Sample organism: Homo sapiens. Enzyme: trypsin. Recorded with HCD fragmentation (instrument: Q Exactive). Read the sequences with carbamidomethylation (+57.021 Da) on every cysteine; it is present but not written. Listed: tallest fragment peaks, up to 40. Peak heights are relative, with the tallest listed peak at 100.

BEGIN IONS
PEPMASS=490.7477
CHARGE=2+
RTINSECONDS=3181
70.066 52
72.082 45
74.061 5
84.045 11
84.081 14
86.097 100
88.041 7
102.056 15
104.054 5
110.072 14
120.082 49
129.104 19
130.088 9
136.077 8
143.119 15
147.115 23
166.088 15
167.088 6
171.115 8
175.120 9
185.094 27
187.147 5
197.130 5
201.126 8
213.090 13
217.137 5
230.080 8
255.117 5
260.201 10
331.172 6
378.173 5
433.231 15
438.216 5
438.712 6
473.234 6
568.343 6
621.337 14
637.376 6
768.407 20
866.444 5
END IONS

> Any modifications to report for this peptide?
Modifications to report: none.

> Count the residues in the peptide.
Peptide length = 8 residues.

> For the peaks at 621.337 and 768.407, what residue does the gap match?
Peak-to-peak difference 147.070; matches phenylalanine (F), residue mass 147.068.

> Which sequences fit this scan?
#1 DPFETMLK [firm, 99%]

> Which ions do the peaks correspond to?
86.10,L/I immonium
70.07,P immonium
120.08,F immonium
185.09,a2
147.12,y1
768.41,y6
129.10,y1-H2O
102.06,E immonium
433.23,y7^2+
621.34,y5
84.08,K-NH3 immonium
213.09,b2
84.05,E-H2O immonium
260.20,y2
130.09,y1-NH3
88.04,a1
104.05,M immonium
378.17,int FET
74.06,T immonium

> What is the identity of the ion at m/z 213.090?
m/z 213.090 is identified as b2, representing the first 2 residues (DP), charge 1+.

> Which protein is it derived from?
Cytochrome P450 20A1 (CYP20A1, Q6UW02), residues 98 to 105.

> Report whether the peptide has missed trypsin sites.
Count: 0.